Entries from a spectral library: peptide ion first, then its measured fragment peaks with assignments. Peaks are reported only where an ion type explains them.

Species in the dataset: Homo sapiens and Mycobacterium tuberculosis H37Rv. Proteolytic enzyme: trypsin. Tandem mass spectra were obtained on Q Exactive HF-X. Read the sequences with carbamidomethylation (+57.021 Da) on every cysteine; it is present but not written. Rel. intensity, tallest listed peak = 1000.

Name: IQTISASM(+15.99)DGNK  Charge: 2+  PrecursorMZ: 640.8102
129.102 ... 253 (y1-H2O) | 225.123 ... 338 (b2-NH3) | 242.150 ... 1000 (b2) | 318.177 ... 262 (y3) | 325.186 ... 482 (b3-H2O) | 343.197 ... 371 (b3) | 575.266 ... 182 (y11-H2O++) | 603.272 ... 204 (y6-CH4SO) | 667.271 ... 264 (y6) | 674.310 ... 151 (y7-CH4SO) |
738.308 ... 198 (y7) | 761.342 ... 444 (y8-CH4SO) | 825.341 ... 986 (y8) | 938.421 ... 339 (y9) | 975.474 ... 892 (y10-CH4SO) | 1039.471 ... 954 (y10)
Chance of being right: 99%

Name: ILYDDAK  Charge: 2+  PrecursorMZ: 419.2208
129.102 ... 420 (y1-H2O) | 130.086 ... 156 (y1-NH3) | 136.076 ... 1000 (imm(Y)) | 147.113 ... 292 (y1) | 199.181 ... 610 (a2) | 200.139 ... 97 (y2-H2O) | 201.124 ... 70 (y2-NH3) | 218.150 ... 296 (y2) | 227.175 ... 183 (b2) | 333.177 ... 192 (y3) |
394.125 ... 233 (internal YDD) | 448.204 ... 110 (y4) | 465.160 ... 94 (internal YDDA) | 611.268 ... 791 (y5) | 724.354 ... 345 (y6)
Chance of being right: 99%

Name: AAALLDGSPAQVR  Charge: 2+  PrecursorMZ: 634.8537
101.071 ... 133 (imm(Q)) | 115.087 ... 100 (a2) | 143.081 ... 284 (b2) | 175.119 ... 205 (y1) | 214.118 ... 727 (b3) | 242.113 ... 80 (internal GSP) | 256.164 ... 159 (internal AAL) | 274.186 ... 60 (y2) | 299.170 ... 141 (internal AQV) | 299.207 ... 295 (a4) |
327.201 ... 332 (b4) | 369.249 ... 74 (internal AALL) | 456.253 ... 73 (y4-NH3) | 570.334 ... 270 (y5) | 657.365 ... 111 (y6) | 714.388 ... 634 (y7) | 829.415 ... 1000 (y8) | 942.497 ... 819 (y9) | 1055.576 ... 88 (y10)
Chance of being right: 99%

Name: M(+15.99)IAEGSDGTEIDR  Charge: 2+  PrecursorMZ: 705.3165
102.055 ... 47 (imm(E)) | 175.119 ... 222 (y1) | 233.132 ... 1000 (a2) | 261.127 ... 345 (b2) | 268.166 ... 66 (b3-CH4SO) | 273.118 ... 51 (y2-NH3) | 332.163 ... 345 (b3) | 397.207 ... 55 (b4-CH4SO) | 403.230 ... 70 (y3) | 690.341 ... 301 (y6) |
805.367 ... 108 (y7) | 892.400 ... 158 (y8) | 949.422 ... 553 (y9) | 1060.456 ... 99 (y10-H2O) | 1078.461 ... 396 (y10) | 1120.483 ... 52 (b11) | 1149.500 ... 882 (y11)
Chance of being right: 99%

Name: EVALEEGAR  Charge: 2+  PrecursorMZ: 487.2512
102.056 ... 75 (a1) | 112.087 ... 22 (imm(R-NH3)) | 143.118 ... 47 (internal VA-CO) | 157.134 ... 221 (internal AL-CO) | 158.093 ... 62 (y1-NH3) | 171.113 ... 39 (internal VA) | 175.119 ... 189 (y1) | 185.129 ... 123 (internal AL) | 201.124 ... 959 (a2) | 211.108 ... 123 (b2-H2O) |
215.140 ... 33 (internal LE-CO) | 229.119 ... 247 (b2) | 229.130 ... 38 (y2-NH3) | 241.082 ... 36 (internal EE-H2O) | 243.134 ... 82 (internal LE) | 246.157 ... 38 (y2) | 259.093 ... 47 (internal EE) | 282.145 ... 144 (b3-H2O) | 284.196 ... 23 (internal VAL) | 286.153 ... 28 (y3-NH3) |
298.103 ... 52 (internal EEG-H2O) | 300.155 ... 98 (b3) | 303.177 ... 286 (y3) | 316.114 ... 84 (internal EEG) | 372.177 ... 25 (internal LEE) | 414.209 ... 37 (y4-H2O) | 415.190 ... 37 (y4-NH3) | 432.219 ... 494 (y4) | 543.249 ... 165 (y5-H2O) | 561.261 ... 1000 (y5) |
674.346 ... 514 (y6) | 727.376 ... 24 (y7-H2O) | 728.351 ... 61 (b7) | 745.385 ... 995 (y7) | 827.417 ... 54 (y8-NH3) | 844.451 ... 26 (y8)
Chance of being right: 99%